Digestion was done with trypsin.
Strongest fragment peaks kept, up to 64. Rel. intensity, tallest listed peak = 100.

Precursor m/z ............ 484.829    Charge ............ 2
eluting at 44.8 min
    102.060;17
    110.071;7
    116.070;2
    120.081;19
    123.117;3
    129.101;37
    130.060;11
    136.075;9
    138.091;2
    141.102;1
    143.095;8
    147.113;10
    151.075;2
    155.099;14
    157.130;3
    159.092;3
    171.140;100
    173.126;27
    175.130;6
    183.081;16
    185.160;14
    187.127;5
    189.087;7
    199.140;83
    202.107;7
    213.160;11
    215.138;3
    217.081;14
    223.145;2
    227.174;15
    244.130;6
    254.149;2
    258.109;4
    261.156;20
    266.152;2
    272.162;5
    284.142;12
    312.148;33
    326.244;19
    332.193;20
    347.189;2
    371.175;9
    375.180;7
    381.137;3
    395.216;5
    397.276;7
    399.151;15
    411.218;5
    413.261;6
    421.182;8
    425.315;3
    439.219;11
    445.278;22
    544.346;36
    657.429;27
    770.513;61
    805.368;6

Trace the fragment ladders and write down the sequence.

A precursor at m/z 484.829 with charge 2+ means a neutral mass of 967.643 Da.

y ladder from the C-terminus, baseline water + proton = 19.018:
y1 147.113: +128.095 = K
y2 261.156: +114.043 = N
y3 332.193: +71.037 = A
y4 445.278: +113.085 = L/I
y5 544.346: +99.068 = V
y6 657.429: +113.083 = L/I
y7 770.513: +113.084 = L/I
Last y ion to MH+: 198.14 = perhaps V + V

Reading, N- to C-terminus: <gap 198.14>LLVLANK (unresolved stretches are given as masses). Mass does not tell L from I, so L stands for either.

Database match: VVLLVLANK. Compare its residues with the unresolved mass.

VV accounts for the 198.14 gap (calc. 198.137).
Its calculated mass is 967.643 Da, and the precursor gives 967.643.

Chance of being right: 99%
Peaks accounted for:
y1: 147.113
y2: 261.156
y3: 332.193
y4: 445.278
y4++: 223.145
y5: 544.346
y6: 657.429
y7: 770.513
b4: 425.315
y1-H2O: 129.101
y2-NH3: 244.130
internal VLL: 326.244